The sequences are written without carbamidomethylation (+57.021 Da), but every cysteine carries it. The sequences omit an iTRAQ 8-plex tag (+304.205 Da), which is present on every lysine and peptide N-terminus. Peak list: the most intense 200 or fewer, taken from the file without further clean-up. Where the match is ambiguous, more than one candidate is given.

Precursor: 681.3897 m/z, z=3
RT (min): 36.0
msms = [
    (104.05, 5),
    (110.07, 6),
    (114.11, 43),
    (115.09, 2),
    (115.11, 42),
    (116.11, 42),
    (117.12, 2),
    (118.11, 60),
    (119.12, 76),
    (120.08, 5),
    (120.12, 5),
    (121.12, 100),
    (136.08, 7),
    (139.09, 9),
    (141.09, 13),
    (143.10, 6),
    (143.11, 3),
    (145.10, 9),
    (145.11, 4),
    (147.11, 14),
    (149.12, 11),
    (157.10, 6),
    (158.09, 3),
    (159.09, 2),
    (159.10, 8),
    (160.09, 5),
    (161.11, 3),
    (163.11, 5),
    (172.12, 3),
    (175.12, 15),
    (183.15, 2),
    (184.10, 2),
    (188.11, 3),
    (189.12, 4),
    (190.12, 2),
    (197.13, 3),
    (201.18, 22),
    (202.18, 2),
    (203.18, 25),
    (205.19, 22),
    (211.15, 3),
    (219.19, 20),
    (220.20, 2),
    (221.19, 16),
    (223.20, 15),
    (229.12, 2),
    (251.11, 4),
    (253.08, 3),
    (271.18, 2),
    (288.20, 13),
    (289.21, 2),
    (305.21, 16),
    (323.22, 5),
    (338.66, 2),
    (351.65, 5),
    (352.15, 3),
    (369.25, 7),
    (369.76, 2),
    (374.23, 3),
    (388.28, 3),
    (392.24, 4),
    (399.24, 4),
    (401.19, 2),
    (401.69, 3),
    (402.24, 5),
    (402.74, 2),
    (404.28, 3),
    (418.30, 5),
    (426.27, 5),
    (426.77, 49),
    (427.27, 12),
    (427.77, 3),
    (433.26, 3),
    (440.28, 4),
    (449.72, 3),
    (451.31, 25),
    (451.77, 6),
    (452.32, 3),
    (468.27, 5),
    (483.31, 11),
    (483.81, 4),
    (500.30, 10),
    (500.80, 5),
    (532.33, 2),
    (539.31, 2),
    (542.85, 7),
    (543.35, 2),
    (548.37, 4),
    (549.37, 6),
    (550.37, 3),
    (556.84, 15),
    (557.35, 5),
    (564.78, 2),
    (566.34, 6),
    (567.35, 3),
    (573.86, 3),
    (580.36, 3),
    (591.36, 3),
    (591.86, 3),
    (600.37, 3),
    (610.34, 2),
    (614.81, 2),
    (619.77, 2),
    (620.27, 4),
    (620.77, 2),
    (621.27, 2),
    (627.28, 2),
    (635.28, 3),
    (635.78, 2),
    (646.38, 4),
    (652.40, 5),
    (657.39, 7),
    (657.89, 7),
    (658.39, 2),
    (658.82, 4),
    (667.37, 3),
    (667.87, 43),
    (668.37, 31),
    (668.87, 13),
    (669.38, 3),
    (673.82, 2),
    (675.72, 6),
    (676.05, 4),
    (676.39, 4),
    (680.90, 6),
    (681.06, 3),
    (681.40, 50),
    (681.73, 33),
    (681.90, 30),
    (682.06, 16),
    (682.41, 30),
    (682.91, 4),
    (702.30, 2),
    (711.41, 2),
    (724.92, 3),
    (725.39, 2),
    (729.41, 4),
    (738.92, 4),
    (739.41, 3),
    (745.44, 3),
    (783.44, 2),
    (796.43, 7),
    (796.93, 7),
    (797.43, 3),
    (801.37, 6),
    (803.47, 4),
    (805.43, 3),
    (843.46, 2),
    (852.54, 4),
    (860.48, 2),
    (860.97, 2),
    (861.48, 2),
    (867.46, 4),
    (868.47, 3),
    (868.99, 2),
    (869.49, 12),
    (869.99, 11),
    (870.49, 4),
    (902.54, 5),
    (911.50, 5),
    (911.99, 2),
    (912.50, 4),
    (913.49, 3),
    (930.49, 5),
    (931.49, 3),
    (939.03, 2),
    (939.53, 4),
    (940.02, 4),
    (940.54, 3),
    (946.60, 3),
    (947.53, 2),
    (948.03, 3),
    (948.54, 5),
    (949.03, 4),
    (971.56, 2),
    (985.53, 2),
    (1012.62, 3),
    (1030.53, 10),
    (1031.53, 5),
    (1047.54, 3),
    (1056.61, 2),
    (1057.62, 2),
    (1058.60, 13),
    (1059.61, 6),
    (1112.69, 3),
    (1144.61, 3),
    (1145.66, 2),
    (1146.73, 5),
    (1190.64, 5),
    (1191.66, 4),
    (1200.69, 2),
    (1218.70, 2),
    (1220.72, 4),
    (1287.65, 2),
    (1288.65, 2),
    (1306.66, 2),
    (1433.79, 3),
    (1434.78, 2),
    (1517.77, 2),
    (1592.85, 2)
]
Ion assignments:
| m/z | ion |
|---|---|
| 451.31 | y1 |
| 566.34 | y2 |
| 729.41 | y3 |
| 843.46 | y4 |
| 930.49 | y5 |
| 1190.64 | y7 |
| 369.25 | b1²⁺ |
| 852.54 | b2 |
| 426.77 | b2²⁺ |
| 483.31 | b3²⁺ |
| 1112.69 | b4 |
| 556.84 | b4²⁺ |
| 600.37 | b5²⁺ |
| 657.39 | b6²⁺ |
| 738.92 | b7²⁺ |
| 796.43 | b8²⁺ |
| 1287.65 | y8-H2O |
| 591.36 | b5-H2O²⁺ |
| 675.72 | parent-NH3³⁺ |
| 681.40 | parent³⁺ |
| 136.08 | immonium Y |
| 114.11 | reporter |
| 115.11 | reporter |
| 116.11 | reporter |
| 117.12 | reporter |
| 118.11 | reporter |
| 119.12 | reporter |
| 120.12 | reporter |
| 121.12 | reporter |
| 369.76 | b1²⁺+i |
| 427.27 | b2²⁺+i |
| 427.77 | b2²⁺+2i |
| 452.32 | y1+i |
| 483.81 | b3²⁺+i |
| 557.35 | b4²⁺+i |
| 567.35 | y2+i |
| 657.89 | b6²⁺+i |
| 658.39 | b6²⁺+2i |
| 676.05 | parent-NH3³⁺+i |
| 676.39 | parent-NH3³⁺+2i |
| 681.73 | parent³⁺+i |
| 682.06 | parent³⁺+2i |
| 739.41 | b7²⁺+i |
| 796.93 | b8²⁺+i |
| 797.43 | b8²⁺+2i |
| 931.49 | y5+i |
| 1288.65 | y8-H2O+i |
Candidate sequences:
- KDLFSNYDK, 0.99
PTMs: only the fixed ones
Elemental formula: C72[13C]21H148N21[15N]3O26
Theoretical neutral mass: 2041.1612 Da
Precursor mass error: -6.8 ppm
Backbone bonds with an ion: 8 of 8
From protein: Nicotinic acetylcholine receptor subunit alpha 12 (C7M84_009057, A0A3R7SS41)
Protein positions: 38-46

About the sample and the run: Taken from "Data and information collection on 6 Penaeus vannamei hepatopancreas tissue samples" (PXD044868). In terms of species, the sample is from Penaeus vannamei. Experimental condition: material: hepatopancreas; treatment: white spot syndrome virus infection; time: 12 h post infection. Protein digestion was performed with trypsin. Data acquired on Q Exactive HF.